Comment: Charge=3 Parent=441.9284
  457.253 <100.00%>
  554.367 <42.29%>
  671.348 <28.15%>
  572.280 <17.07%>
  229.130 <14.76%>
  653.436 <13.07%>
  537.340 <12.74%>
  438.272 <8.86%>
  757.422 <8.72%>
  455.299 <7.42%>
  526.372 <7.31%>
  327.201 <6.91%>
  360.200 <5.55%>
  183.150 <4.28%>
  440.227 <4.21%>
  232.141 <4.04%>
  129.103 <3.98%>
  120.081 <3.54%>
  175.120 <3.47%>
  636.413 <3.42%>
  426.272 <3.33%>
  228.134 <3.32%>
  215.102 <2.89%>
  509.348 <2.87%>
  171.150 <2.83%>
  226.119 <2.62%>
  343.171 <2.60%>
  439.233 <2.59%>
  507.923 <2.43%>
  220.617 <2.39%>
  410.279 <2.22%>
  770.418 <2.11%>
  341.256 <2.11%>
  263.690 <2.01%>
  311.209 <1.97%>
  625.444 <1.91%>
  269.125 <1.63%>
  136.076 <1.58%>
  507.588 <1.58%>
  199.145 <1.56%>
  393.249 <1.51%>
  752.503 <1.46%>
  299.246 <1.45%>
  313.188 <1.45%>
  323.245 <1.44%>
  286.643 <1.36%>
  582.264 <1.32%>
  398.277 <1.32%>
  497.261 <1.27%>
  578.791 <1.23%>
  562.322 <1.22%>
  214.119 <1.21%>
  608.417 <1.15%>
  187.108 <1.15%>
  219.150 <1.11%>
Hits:
1) KVLNVVVDPQGR - 99%
Calculated monoisotopic mass: 1322.7670 Da
Matched intensity: 86%
Protein: Receptor-type tyrosine-protein phosphatase R (PTPRR, Q15256)
Protein positions: 297-308
Stretches of unproven order: K1-L3
Peak annotations: 171.150 is int. VV-CO; 175.120 is y1+; 187.108 is int. VD-CO; 199.145 is int. VV; 214.119 is int. NV; 215.102 is int. VD; 219.150 is b4-H2O++; 220.617 is y4-NH3++; 226.119 is int. PQ; 228.134 is int. LN; 229.130 is y4++; 232.141 is y2+; 286.643 is y5++; 313.188 is int. NVV; 323.245 is b3-H2O+; 327.201 is int. VLN; 341.256 is b3+; 343.171 is y3-NH3+; 360.200 is y3+; 426.272 is int. VLNV; 438.272 is b4-NH3+; 440.227 is y4-NH3+; 455.299 is b4+; 457.253 is y4+; 526.372 is a5+; 537.340 is b5-NH3+; 554.367 is b5+; 572.280 is y5+; 625.444 is a6+; 636.413 is b6-NH3+; 653.436 is b6+; 671.348 is y6+; 752.503 is b7+; 770.418 is y7+

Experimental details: The material is from Homo sapiens. Dissociation method: HCD.